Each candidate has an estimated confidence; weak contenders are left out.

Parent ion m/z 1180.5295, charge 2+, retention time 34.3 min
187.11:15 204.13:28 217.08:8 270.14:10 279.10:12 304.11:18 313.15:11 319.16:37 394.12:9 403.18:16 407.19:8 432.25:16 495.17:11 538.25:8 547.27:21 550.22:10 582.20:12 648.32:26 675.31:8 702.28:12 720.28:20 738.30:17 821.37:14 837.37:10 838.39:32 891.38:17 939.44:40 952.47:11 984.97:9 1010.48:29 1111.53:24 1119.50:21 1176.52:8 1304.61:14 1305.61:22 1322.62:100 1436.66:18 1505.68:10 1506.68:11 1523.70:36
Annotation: 1322.62 (y12), 939.44 (y8), 319.16 (y3), 1523.70 (y14), 838.39 (y7), 1010.48 (y9), 204.13 (y2), 648.32 (y6), 1111.53 (y10), 1305.61 (y12-H2O 13C), 547.27 (y5), 720.28 (b7-H2O), 1436.66 (y13), 304.11 (int(STD)), 738.30 (b7), 403.18 (b4), 432.25 (y4), 187.11 (b2), 821.37 (y7-NH3), 1304.61 (y12-H2O), 279.10 (int(DY)), 313.15 (int(PNT)), 495.17 (int(TDYD)), 1506.68 (y14-NH3), 270.14 (b3-H2O), 837.37 (b8), 1505.68 (y14-H2O), 394.12 (int(DYD)), 675.31 (int(PNTATW[Trp->Kynurenin])), 217.08 (int(TD))
Proposed peptides:
* VSTDYDGVSNPNTATW[Trp->Kynurenin]TDIDGK (fairly confident, 90%)
Molecular formula: C99H150N26O41 | Monoisotopic mass: 2359.0452 Da | Source protein: Endonuclease/exonuclease/phosphatase (Fjoh_0074, A5FNW0) | Neutral mass: 2359.044 Da | Residues the ladder does not order: V1-S2, T3-D4, Y5-G7, P11-N12, G21-K22

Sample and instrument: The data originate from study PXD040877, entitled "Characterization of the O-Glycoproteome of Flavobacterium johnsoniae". The specimen is from Flavobacterium johnsoniae UW101. Sample conditions: strain: UW101; extract: SDS-PAGE gel bands, trypsin digest. Digestion: trypsin. The experiment used Orbitrap Fusion Lumos as its mass spectrometer.